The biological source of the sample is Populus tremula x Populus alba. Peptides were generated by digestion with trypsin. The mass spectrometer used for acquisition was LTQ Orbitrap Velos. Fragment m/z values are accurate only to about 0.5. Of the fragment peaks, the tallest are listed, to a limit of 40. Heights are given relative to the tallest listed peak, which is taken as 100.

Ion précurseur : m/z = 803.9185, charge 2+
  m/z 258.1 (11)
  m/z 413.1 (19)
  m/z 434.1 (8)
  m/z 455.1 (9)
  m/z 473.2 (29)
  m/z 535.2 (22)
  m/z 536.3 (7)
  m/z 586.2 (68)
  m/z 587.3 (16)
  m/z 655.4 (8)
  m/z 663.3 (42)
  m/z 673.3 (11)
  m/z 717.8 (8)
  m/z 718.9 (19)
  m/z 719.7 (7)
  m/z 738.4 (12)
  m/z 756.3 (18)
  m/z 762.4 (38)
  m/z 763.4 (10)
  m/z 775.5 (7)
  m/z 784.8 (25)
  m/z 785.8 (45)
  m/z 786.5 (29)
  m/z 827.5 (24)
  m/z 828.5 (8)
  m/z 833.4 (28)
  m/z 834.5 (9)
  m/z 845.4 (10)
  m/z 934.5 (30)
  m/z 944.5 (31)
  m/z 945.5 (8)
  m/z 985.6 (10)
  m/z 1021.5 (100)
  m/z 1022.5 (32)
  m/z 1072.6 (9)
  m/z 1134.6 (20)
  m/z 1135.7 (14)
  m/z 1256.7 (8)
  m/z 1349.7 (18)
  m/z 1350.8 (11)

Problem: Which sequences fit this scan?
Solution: [+57.0215]-ISSQISTAVQTTGEK
Estimated confidence: high
Lower-ranked matches: none close

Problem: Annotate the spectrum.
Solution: y10 (1021.5); b5 (586.2); y6 (663.3); y7 (762.4); y10 isotope (1022.5); b9 (944.5); y9 (934.5); b4 (473.2); y8 (833.4); b8-H2O (827.5); y5 (535.2); y11 (1134.6); y14++ (718.9); y13 (1349.7); b7-H2O (756.3); b5 isotope (587.3); y11 isotope (1135.7); b6 (673.3); b2 (258.1); y13 isotope (1350.8); y7 isotope (763.4); b8 (845.4); b4-H2O (455.1); b10 (1072.6); y8 isotope (834.5); b6-H2O (655.4); b12-H2O (1256.7); y4 (434.1); b9 isotope (945.5); y5 isotope (536.3)

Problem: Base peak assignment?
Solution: What appears at m/z 1021.5 is y10, namely the last 10 residues (STAVQTTGEK), charge 1+.